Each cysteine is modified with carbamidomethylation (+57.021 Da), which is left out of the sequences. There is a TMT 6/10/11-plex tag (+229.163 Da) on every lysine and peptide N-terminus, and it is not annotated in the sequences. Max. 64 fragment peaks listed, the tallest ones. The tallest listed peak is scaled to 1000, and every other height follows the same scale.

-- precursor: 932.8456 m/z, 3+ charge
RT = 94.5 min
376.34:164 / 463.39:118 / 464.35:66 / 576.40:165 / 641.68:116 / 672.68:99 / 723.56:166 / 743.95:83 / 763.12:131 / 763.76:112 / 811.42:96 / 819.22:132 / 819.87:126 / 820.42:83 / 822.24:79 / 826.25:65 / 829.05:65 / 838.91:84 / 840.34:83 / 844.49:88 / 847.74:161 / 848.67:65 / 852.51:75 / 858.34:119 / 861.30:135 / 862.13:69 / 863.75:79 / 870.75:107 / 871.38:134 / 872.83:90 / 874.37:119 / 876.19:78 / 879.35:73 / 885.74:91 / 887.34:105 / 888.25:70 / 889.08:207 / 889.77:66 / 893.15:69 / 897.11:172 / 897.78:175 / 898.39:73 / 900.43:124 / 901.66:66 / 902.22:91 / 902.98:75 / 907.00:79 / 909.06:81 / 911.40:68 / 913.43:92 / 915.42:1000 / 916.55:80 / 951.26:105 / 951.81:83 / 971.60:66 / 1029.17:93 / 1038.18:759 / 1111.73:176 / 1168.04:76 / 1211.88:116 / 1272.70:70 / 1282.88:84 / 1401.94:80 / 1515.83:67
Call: LWDDVLTSLQDGPYQIFLSK
Conf.: 0.90
Alternatives: none found
Formula: C125[13C]8H204N26[15N]2O37
Intensity explained: 16%
Bonds covered: 8 of 19
Protein's organism: Mus musculus
Marked peaks:
m/z 376.34: y1+
m/z 463.39: y2+
m/z 576.40: y3+
m/z 641.68: y9++
m/z 723.56: y4+
m/z 763.12: y11++
m/z 819.87: y12++
m/z 913.43: y14++
m/z 971.60: b6+
m/z 1272.70: b9+
m/z 1515.83: b11+

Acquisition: Source species: Mus musculus. Sample details: strain: embryonic stem cells; material: cells; extract: CAPTURE2.0 biotin pull-down (biotinylated dCas9 with MIR-targeting sgRNAs). Digestion: trypsin. Instrument used: Orbitrap Eclipse. Fragmentation used: CID. Expect fragment mass errors of up to 0.5 m/z.